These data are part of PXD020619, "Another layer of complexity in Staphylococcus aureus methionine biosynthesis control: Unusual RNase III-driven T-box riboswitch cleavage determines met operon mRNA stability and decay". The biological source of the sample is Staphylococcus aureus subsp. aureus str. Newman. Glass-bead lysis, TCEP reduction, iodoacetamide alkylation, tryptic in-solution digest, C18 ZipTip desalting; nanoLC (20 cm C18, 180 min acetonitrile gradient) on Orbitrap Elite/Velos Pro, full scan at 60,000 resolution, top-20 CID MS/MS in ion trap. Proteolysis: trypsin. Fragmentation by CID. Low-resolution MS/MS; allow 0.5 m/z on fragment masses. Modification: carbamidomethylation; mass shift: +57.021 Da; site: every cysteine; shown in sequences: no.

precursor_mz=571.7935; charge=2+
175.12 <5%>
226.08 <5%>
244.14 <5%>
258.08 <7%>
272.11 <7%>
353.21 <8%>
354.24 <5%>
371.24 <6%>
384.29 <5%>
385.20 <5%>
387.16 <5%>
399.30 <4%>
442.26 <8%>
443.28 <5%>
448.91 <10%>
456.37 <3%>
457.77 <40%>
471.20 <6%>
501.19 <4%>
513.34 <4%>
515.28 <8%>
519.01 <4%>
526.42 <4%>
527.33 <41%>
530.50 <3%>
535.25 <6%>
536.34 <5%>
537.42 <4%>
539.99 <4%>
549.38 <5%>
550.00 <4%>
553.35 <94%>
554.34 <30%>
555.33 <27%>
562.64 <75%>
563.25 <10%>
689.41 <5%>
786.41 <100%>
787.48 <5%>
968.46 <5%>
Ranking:
1) IDKPTSNPDR (firm)
PTMs: none; Elemental formula: C47H79N15O18; Mass error: -0.3 ppm; Bonds covered: 7 of 9; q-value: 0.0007; Residues the ladder does not order: T5-S6, P8-D9
Explained peaks:
175.12 <5%> (y1)
226.08 <5%> (unassigned)
244.14 <5%> (unassigned)
258.08 <7%> (unassigned)
272.11 <7%> (y2-18)
353.21 <8%> (unassigned)
354.24 <5%> (unassigned)
371.24 <6%> (unassigned)
384.29 <5%> (unassigned)
385.20 <5%> (unassigned)
387.16 <5%> (y3)
399.30 <4%> (unassigned)
442.26 <8%> (unassigned)
443.28 <5%> (unassigned)
448.91 <10%> (y8-18^2+)
456.37 <3%> (unassigned)
457.77 <40%> (y8^2+)
471.20 <6%> (unassigned)
501.19 <4%> (y4)
513.34 <4%> (unassigned)
515.28 <8%> (y9^2+)
519.01 <4%> (unassigned)
526.42 <4%> (unassigned)
527.33 <41%> (unassigned)
530.50 <3%> (unassigned)
535.25 <6%> (unassigned)
536.34 <5%> (unassigned)
537.42 <4%> (unassigned)
539.99 <4%> (unassigned)
549.38 <5%> (unassigned)
550.00 <4%> (unassigned)
553.35 <94%> (unassigned)
554.34 <30%> (unassigned)
555.33 <27%> (unassigned)
562.64 <75%> (parent-18^2+)
563.25 <10%> (unassigned)
689.41 <5%> (y6)
786.41 <100%> (y7)
787.48 <5%> (y7 iso1)
968.46 <5%> (b9)